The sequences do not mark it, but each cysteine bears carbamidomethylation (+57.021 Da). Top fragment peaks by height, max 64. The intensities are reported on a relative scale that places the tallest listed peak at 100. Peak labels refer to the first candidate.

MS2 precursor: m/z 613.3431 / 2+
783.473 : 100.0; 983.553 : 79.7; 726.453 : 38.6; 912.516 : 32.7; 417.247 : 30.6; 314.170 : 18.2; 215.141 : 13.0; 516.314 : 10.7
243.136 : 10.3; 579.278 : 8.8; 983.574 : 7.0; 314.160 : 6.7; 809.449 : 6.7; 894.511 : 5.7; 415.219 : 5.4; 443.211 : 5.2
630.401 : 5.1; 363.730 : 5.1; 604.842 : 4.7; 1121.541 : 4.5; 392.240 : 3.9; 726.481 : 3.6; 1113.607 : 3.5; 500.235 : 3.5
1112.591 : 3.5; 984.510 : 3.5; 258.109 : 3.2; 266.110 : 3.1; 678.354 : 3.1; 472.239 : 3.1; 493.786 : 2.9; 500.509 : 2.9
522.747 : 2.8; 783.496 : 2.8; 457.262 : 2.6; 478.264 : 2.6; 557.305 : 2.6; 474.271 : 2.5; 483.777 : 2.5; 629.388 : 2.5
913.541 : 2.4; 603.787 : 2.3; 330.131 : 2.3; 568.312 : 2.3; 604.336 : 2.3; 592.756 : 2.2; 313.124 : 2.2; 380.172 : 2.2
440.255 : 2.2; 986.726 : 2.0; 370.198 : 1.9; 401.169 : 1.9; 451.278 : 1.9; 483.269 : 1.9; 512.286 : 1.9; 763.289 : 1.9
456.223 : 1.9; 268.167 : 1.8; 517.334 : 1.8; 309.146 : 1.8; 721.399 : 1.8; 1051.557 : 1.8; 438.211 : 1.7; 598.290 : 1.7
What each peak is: a2 = 215.141, b2 = 243.136, internal AEG = 258.109, internal GPL = 268.167, b3 = 314.170, internal EAE = 330.131, y6++ = 363.730, y7++ = 392.240, a4 = 415.219, y3 = 417.247, b4 = 443.211, a5 = 472.239, y9-H2O++ = 483.269, b5 = 500.235, y4 = 516.314, b6-H2O = 579.278, precursor-H2O++ = 604.336, y6 = 726.453, y7 = 783.473, b8 = 809.449, y8-H2O = 894.511, y8 = 912.516, y9 = 983.553, b10 = 1051.557, y10 = 1112.591
Sequence: LEAEGPLVIER
Confidence: 99%
Modified residues: none; Elemental formula: C54H92N14O18; From protein: Aminotransferase, class III (BruAb1_0186, Q57FI7); Position in protein: 26-36; Species: Brucella abortus; Order taken from the database: P6-L7, I9-E10

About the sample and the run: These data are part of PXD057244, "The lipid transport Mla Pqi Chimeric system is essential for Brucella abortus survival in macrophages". Taxon: Brucella abortus. Recorded for this sample: material: cell lysate; extract: Strep-tag affinity pull-down of MpcA (MagStrep XT beads). Digestion of the proteins employed trypsin. Data acquired on timsTOF Pro.